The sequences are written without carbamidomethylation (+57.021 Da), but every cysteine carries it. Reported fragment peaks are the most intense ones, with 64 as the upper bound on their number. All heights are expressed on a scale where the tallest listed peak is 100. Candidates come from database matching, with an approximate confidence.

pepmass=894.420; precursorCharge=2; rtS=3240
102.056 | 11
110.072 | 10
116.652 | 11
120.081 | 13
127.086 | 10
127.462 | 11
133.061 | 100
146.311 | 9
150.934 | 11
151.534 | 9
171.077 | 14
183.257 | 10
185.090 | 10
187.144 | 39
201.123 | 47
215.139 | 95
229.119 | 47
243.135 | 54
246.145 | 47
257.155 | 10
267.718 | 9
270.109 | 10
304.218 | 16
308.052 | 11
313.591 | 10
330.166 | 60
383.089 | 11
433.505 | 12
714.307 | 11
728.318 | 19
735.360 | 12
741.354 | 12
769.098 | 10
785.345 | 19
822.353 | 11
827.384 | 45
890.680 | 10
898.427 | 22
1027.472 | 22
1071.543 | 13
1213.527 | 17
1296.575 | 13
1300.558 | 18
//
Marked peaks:
mz,ion
133.061,y(1)
215.139,a(2)
330.166,b(3)
243.135,b(2)
246.145,y(2)
229.119,y(2)-NH3
827.384,b(8)
1027.472,b(10)
898.427,b(9)
728.318,b(7)
1213.527,b(12)
1296.575,b(13)-H2O
102.056,immonium E
110.072,immonium H
Match: IESSSSHVAEGETLDLN
Certainty: very high, 99%
Modified residues: none
Molecular formula: C73H118N20O32
Bonds covered: 9 of 16
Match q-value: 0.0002
Source protein: Basement membrane-specific heparan sulfate proteoglycan core protein (HSPG2, P98160)
Protein positions: 2731-2747
Observed mass: 1786.825 Da
Peptide ends: one end was not made by the enzyme

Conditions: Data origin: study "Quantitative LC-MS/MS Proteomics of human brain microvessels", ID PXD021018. The sample derives from Homo sapiens. The sample: material: brain microvessels; extract: tryptic peptides (FASP). The digestion used trypsin. Data were collected with HCD fragmentation on Q Exactive HF.